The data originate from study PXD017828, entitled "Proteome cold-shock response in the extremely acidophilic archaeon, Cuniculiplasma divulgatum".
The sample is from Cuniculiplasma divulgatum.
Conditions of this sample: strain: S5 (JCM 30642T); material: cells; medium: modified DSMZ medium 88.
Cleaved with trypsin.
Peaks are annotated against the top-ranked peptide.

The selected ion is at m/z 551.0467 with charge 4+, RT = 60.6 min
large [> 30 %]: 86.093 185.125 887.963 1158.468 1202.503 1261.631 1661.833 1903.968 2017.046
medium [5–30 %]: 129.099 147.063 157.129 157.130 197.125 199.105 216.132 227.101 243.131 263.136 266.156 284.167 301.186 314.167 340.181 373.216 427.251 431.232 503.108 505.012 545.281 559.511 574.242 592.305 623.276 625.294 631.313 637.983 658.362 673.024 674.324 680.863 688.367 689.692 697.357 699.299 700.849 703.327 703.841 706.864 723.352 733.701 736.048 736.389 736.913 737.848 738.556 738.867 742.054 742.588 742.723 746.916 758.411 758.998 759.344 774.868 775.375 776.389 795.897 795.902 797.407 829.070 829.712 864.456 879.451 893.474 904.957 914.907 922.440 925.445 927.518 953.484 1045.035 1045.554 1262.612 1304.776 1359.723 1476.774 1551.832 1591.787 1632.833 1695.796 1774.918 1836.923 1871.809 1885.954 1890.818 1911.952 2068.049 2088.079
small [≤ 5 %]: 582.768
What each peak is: 284.167 y2+, 431.232 y3+, 545.281 y4+, 674.324 y5+, 775.375 y6+, 922.440 y7+, 1261.631 y10+, 631.313 y10++, 1476.774 y12+, 738.867 y12++, 795.897 y13++, 1661.833 y14+, 1774.918 y15+, 887.963 y15++, 592.305 y15+++, 1903.968 y16+, 2017.046 y17+, 673.024 y17+++, 505.012 y17++++, 2088.079 y18+, 185.125 b2+, 427.251 b4+, 879.451 y15-NH3++, 1885.954 y16-H2O+, 216.132 int SK, 227.101 int PE, 243.131 int IE
Rank 1: IAIELANSKPELFTENFHK
Confidence in the match: 0.99
Modified residues: none
Chemical formula: C101H157N25O30
Calculated monoisotopic mass: 2200.1528 Da
Error: +2.2 ppm
Bond coverage: 14 of 18
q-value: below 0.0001
Source protein: 30S ribosomal protein S17e (CPM_1175, A0A1N5V1F5)
Observed mass: 2200.158 Da